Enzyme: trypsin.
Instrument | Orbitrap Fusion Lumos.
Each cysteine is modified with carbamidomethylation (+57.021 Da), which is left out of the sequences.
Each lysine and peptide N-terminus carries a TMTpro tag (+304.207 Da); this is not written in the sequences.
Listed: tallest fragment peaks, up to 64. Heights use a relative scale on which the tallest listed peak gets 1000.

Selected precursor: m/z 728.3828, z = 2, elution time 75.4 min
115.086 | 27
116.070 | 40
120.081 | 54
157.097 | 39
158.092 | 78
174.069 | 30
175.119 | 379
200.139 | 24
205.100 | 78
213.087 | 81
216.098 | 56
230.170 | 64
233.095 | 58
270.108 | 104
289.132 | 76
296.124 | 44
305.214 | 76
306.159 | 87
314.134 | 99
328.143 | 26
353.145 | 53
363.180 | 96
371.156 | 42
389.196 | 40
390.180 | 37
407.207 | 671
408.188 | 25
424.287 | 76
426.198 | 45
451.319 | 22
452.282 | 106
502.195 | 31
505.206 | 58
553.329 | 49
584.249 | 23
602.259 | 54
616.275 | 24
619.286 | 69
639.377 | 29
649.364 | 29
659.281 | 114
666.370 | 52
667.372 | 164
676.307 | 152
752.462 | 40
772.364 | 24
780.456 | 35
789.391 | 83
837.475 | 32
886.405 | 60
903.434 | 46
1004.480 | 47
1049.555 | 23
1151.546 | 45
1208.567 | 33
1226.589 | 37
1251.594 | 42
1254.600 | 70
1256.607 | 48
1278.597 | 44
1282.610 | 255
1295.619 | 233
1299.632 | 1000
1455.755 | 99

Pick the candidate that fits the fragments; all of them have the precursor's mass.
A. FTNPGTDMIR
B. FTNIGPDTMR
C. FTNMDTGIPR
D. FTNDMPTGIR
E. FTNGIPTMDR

Result: B, FTNIGPDTMR. Matched b and y ion counts: 7 for A, 14 for B, 7 for C, 7 for D and 9 for E.

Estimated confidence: 99%
Ion assignments:
imm(F): 120.081
y1-NH3+: 158.092
y1+: 175.119
int. TM-CO: 205.100
int. PD: 213.087
int. TN: 216.098
int. TM: 233.095
int. GPD: 270.108
y2-NH3+: 289.132
int. PDT-H2O: 296.124
intact tag: 305.214
y2+: 306.159
int. PDT: 314.134
int. GPDT: 371.156
y3-H2O+: 389.196
y3-NH3+: 390.180
y3+: 407.207
a1+: 424.287
b1+: 452.282
y4-NH3+: 505.206
b2+: 553.329
y5-NH3+: 602.259
y5+: 619.286
a3+: 639.377
b3-H2O+: 649.364
y6-NH3+: 659.281
b3+: 667.372
y6+: 676.307
a4+: 752.462
y7-NH3+: 772.364
b4+: 780.456
y7+: 789.391
b5+: 837.475
y8-NH3+: 886.405
y8+: 903.434
y9+: 1004.480
b7+: 1049.555
prec+: 1455.755